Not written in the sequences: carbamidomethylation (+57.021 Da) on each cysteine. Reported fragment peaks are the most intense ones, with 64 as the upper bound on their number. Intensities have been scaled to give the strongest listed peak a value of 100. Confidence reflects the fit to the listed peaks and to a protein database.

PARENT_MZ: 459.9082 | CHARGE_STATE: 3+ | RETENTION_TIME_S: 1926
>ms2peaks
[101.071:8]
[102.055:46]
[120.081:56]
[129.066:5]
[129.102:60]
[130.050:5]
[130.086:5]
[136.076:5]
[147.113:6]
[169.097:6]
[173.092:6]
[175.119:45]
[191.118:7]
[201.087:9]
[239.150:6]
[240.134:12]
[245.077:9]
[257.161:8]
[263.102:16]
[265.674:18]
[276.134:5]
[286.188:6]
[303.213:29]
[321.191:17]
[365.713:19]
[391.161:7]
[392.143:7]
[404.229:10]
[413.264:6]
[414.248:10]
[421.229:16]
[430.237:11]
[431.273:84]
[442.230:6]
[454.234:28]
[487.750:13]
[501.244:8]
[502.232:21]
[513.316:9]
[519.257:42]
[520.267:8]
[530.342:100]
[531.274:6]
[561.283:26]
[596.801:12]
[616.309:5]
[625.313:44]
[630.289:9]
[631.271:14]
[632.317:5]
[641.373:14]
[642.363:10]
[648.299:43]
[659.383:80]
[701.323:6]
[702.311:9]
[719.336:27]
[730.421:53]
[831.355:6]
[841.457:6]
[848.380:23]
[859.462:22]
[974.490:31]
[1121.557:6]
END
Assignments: y1 at 175.119; y2 at 303.213; y3 at 431.273; y4 at 530.342; y4^2+ at 265.674; y5 at 659.383; y6 at 730.421; y6^2+ at 365.713; y7 at 859.462; y7^2+ at 430.237; y8 at 974.490; y8^2+ at 487.750; y9 at 1121.557; y9^2+ at 561.283; y10^2+ at 596.801; y11^2+ at 625.313; b3 at 257.161; b4 at 404.229; b5 at 519.257; b6 at 648.299; b7 at 719.336; b8 at 848.380; y2-17 at 286.188; y3-18 at 413.264; y3-17 at 414.248; y4-17 at 513.316; y5-18 at 641.373; y5-17 at 642.363; y5-18^2+ at 321.191; y7-18 at 841.457; y7-18^2+ at 421.229; y11-18^2+ at 616.309; b2-17 at 169.097; b3-18 at 239.150; b3-17 at 240.134; b3-18^2+ at 120.081; b5-18 at 501.244; b5-17 at 502.232; b6-18 at 630.289; b6-17 at 631.271; b7-18 at 701.323; b7-17 at 702.311; b8-17 at 831.355; parent-17^3+ at 454.234; int. GA at 129.066; int. EA-28 at 173.092; int. EA at 201.087; int. DE at 245.077; int. FD at 263.102; int. GAF at 276.134; int. GAFD at 391.161; int. FDE at 392.143; imm Q at 101.071; imm E at 102.055
Best hit: KGAFDEAEVQKR [99%]
Chemical formula: C59H96N18O20
Matched intensity: 91%
Precursor neutral mass: 1376.703 Da
Residues the ladder does not order: none

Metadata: Species: Segatella baroniae B14. The sample: strain: B14; material: cells; medium: M2-B. The sample was digested using trypsin. Run on Q Exactive HF, fragmented with HCD.